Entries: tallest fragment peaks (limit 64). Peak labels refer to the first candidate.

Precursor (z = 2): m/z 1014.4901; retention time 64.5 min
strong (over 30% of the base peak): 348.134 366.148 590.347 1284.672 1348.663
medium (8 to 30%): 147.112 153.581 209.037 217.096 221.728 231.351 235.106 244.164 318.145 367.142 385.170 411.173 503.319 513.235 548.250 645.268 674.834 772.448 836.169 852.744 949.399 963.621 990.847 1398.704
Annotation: 147.112 y1; 217.096 b2-H2O; 235.106 b2; 318.145 internal SMV; 348.134 b3-H2O; 366.148 b3; 385.170 internal PGET; 503.319 y5; 548.250 b5-H2O; 590.347 y6; 674.834 y13^2; 772.448 y8-CH4SO; 1284.672 y13-CH4SO; 1348.663 y13
Possible identities:
- FSMVTNPGETQM[Oxidation]VSSLGVK, probability 90%
Mods: oxidation on M12 | Matched intensity: 67% | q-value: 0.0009

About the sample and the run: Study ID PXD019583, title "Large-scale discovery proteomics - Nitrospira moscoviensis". The biological material was derived from Nitrospira moscoviensis. Recorded for this sample: run type: fraction series; strain: M-1; genome: NZ_CP011801.1; material: cells; medium: NOB mineral salts medium with nitrite; setting: membrane bioreactor, steady state; extract: soluble protein fraction, high pH reversed-phase fractionated; fraction: high pH fraction 6. The protease here was trypsin. The spectra were recorded on Q Exactive.